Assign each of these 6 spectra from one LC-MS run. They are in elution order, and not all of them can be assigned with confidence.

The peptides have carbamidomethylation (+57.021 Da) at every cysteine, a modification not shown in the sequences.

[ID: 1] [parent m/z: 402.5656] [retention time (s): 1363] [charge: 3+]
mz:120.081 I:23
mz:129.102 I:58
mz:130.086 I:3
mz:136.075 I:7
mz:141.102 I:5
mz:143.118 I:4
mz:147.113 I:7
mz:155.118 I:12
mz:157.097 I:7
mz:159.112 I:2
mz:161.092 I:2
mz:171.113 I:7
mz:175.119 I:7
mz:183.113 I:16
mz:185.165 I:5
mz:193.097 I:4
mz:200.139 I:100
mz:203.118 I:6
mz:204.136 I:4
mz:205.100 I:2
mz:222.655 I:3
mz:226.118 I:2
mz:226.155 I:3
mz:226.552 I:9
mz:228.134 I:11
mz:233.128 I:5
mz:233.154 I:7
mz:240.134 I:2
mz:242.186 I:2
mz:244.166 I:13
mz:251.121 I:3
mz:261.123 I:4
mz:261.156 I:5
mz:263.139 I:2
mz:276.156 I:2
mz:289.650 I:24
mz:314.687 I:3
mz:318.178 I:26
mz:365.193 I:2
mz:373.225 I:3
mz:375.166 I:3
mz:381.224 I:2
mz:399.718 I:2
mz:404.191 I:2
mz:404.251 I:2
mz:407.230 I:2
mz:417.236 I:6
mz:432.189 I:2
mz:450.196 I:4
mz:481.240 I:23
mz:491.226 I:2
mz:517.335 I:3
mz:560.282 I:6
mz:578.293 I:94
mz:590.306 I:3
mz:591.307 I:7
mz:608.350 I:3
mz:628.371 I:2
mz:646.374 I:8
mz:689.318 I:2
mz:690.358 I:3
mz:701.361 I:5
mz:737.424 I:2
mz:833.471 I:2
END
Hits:
- MKLPQNIHPK	very likely
Bond coverage: 5 of 9
Species: Fervidobacterium pennivorans
Assigned peaks: 129.10 [y1-H2O], 130.09 [y1-NH3], 147.11 [y1], 226.16 [y2-H2O], 244.17 [y2], 373.23 [b3], 381.22 [y3], 417.24 [y7++], 608.35 [y5], 833.47 [y7]

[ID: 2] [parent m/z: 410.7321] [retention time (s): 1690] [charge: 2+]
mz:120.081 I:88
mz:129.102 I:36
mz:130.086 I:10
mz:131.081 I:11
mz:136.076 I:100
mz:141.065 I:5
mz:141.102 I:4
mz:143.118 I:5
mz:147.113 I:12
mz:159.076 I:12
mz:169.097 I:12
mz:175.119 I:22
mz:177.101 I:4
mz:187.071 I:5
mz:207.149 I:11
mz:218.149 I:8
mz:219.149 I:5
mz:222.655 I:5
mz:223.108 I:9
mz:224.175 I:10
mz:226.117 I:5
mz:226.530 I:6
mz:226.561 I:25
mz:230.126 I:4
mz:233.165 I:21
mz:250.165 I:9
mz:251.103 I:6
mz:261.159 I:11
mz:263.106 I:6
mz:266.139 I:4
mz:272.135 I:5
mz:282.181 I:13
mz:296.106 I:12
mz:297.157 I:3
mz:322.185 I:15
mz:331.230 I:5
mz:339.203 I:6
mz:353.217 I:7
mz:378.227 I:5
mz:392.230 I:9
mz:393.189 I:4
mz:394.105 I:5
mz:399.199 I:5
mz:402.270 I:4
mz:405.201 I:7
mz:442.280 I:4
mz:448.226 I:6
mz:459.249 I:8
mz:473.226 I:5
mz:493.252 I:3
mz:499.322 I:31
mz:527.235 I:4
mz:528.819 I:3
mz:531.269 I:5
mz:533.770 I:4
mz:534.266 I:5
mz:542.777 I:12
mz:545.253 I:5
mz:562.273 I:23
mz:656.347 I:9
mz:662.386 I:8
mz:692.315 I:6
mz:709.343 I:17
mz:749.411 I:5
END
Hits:
- ASYPALAK	near certain
Bond coverage: 7 of 7
Species: Fervidobacterium pennivorans
Assigned peaks: 129.10 [y1-H2O], 130.09 [y1-NH3], 131.08 [a2], 136.08 [imm. Y], 141.07 [b2-H2O], 147.11 [y1], 159.08 [b2], 218.15 [y2], 250.17 [y5++], 282.18 [PAL internal], 331.23 [y3], 353.22 [PALA internal], 402.27 [y4], 499.32 [y5], 662.39 [y6], 749.41 [y7]

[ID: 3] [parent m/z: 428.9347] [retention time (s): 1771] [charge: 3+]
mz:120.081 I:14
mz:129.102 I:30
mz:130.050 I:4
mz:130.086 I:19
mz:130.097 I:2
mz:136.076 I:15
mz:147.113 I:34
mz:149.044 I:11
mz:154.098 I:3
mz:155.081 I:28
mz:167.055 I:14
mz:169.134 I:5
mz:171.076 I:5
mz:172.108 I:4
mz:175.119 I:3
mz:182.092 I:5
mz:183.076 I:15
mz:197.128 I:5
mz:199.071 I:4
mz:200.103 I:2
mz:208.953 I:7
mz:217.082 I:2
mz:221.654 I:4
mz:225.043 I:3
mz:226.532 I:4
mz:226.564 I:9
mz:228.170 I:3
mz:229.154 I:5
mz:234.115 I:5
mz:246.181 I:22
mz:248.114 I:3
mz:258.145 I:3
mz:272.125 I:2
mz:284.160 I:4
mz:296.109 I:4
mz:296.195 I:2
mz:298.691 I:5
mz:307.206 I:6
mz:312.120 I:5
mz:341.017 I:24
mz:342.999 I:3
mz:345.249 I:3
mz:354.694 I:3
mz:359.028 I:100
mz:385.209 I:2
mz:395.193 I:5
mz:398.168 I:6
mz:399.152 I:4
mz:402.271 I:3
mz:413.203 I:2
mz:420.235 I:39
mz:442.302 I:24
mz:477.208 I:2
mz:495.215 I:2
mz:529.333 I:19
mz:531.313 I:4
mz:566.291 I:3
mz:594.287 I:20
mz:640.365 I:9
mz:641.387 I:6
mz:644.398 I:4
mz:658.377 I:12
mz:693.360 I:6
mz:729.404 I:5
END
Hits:
- KGKDIVIEAAIK	very likely
Bond coverage: 4 of 11
Species: Fervidobacterium pennivorans
Assigned peaks: 129.10 [y1-H2O], 130.09 [y1-NH3], 147.11 [y1], 402.27 [y4], 531.31 [y5], 644.40 [y6]

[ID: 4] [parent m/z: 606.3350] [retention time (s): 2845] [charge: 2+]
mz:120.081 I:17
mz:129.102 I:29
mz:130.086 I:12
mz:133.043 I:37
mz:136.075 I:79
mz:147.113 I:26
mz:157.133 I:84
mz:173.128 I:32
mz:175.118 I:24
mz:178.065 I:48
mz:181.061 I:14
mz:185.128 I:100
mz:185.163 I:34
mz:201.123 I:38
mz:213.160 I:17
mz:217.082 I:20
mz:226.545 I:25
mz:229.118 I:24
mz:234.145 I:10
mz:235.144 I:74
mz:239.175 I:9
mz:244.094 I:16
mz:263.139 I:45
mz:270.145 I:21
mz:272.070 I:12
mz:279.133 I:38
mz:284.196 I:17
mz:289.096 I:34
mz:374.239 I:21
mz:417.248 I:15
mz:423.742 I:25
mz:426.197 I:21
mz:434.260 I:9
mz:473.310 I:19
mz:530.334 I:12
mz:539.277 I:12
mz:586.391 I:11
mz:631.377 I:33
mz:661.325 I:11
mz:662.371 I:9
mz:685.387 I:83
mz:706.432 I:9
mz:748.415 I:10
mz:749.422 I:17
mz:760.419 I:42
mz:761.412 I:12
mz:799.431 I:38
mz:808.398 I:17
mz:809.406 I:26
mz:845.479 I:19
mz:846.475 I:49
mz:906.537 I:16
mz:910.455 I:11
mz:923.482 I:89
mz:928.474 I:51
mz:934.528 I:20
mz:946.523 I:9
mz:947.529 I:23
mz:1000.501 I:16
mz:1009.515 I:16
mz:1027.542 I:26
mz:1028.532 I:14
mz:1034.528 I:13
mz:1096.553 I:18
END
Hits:
- ALVENPDVNIK	near certain
Bond coverage: 7 of 10
Species: Fervidobacterium pennivorans
Assigned peaks: 129.10 [y1-H2O], 130.09 [y1-NH3], 147.11 [y1], 157.13 [a2], 185.13 [b2], 284.20 [b3], 374.24 [y3], 426.20 [NPDV internal], 473.31 [y4], 685.39 [y6], 799.43 [y7], 910.46 [y8-H2O], 928.47 [y8], 1027.54 [y9]

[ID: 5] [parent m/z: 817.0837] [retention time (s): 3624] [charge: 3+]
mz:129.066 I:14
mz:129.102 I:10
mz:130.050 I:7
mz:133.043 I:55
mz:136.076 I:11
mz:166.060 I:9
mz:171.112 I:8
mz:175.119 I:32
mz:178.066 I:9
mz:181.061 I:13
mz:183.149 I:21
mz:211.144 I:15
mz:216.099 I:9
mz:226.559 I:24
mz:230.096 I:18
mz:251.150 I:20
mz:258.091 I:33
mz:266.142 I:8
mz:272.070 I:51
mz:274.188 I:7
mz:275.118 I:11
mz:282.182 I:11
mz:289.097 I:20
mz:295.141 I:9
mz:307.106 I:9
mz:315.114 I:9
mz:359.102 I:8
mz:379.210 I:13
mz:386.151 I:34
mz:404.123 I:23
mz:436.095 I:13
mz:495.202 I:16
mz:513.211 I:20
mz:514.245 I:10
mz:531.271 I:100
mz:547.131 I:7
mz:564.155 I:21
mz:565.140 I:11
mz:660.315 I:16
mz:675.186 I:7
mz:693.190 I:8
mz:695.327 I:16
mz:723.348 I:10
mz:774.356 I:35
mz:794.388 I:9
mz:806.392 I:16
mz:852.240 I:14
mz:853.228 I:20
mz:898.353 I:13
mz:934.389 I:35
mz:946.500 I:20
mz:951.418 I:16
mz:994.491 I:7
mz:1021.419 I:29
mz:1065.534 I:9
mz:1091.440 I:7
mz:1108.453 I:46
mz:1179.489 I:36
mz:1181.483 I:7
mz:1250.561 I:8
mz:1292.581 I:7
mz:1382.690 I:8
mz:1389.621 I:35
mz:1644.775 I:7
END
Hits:
- ALKTNTILICAGGGCISAGEESVK	toss-up
Assigned peaks: 129.10 [y1-H2O], 133.04 [imm. C(cam)], 806.39 [y8], 994.49 [b20++], 1250.56 [y13]

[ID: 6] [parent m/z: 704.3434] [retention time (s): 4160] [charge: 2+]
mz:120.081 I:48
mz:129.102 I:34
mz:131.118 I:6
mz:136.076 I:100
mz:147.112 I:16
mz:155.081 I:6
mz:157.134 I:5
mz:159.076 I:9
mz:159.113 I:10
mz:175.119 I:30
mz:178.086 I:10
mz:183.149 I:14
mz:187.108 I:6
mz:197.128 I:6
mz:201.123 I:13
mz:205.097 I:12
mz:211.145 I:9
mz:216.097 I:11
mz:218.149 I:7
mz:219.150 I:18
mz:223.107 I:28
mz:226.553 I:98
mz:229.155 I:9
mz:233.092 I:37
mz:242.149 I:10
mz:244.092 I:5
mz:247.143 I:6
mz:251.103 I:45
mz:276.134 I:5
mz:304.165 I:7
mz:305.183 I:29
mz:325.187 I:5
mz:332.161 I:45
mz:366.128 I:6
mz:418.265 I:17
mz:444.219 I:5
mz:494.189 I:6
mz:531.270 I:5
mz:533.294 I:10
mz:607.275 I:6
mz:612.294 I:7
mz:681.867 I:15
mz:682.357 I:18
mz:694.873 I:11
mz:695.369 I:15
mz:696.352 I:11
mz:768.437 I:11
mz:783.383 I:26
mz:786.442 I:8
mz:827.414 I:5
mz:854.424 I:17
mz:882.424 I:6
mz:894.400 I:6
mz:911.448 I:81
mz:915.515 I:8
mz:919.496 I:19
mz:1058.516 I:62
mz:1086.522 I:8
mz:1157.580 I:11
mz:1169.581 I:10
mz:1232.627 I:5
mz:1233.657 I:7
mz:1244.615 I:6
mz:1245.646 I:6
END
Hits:
- YSVFGASYDISAK	near certain
Bond coverage: 12 of 12
Species: Fervidobacterium pennivorans
Assigned peaks: 120.08 [imm. F], 129.10 [y1-H2O], 136.08 [imm. Y], 147.11 [y1], 159.08 [AS internal], 159.11 [SV-CO internal], 187.11 [SV internal], 201.12 [y2-NH3], 205.10 [FG internal], 216.10 [GAS internal], 218.15 [y2], 219.15 [VF-CO internal], 223.11 [a2], 233.09 [b2-H2O], 247.14 [VF internal], 251.10 [b2], 276.13 [FGA internal], 304.17 [VFG internal], 305.18 [y3], 332.16 [b3-H2O], 366.13 [SYD internal], 418.27 [y4], 533.29 [y5], 696.35 [y6], 783.38 [y7], 854.42 [y8], 911.45 [y9], 1058.52 [y10], 1157.58 [y11], 1244.62 [y12]

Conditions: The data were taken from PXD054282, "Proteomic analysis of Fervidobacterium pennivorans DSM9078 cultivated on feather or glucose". The biological material was derived from Fervidobacterium pennivorans DSM 9078. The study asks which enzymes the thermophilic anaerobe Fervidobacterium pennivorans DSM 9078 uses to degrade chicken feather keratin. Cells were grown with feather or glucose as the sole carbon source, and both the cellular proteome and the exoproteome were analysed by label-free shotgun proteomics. Sample conditions: strain: DSM 9078; genome: CP003260. The peptides result from digestion with trypsin. The instrument in this experiment was Orbitrap Exploris 480.